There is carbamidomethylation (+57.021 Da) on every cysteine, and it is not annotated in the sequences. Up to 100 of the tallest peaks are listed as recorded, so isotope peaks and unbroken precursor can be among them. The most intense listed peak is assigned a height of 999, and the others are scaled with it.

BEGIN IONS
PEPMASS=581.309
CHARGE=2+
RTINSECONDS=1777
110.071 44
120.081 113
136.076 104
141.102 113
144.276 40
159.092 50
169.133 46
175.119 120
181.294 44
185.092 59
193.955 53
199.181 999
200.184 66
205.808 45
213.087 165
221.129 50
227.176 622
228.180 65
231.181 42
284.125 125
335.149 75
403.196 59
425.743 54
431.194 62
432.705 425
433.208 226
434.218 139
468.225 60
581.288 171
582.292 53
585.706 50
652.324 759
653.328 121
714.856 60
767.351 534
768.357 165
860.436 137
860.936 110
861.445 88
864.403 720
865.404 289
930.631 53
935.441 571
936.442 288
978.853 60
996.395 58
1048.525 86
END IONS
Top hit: IIAPDAFVCR
Probability correct: 0.99
Not ruled out: none
Chemical formula: C52H84N14O14S; Cleavages seen: 8 of 9; Measured neutral mass: 1160.603 Da
Fragment matches: 199.181 [a2], 652.324 [y5], 864.403 [y7], 227.176 [b2], 935.441 [y8], 767.351 [y6], 432.705 [y7²⁺], 865.404 [y7 M+1], 936.442 [y8 M+1], 433.208 [int(DAFV)], 768.357 [y6 M+1], 213.087 [int(PD)], 434.218 [y3], 284.125 [int(APD)], 653.328 [y5 M+1], 175.119 [y1], 120.081 [imm(F)], 1048.525 [y9], 335.149 [y2], 200.184 [a2 M+1], 228.180 [b2 M+1], 431.194 [int(PDAF)], 468.225 [y8²⁺], 185.092 [int(PD-CO)]

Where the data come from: Proteolytic enzyme: trypsin. Data were collected on Q Exactive.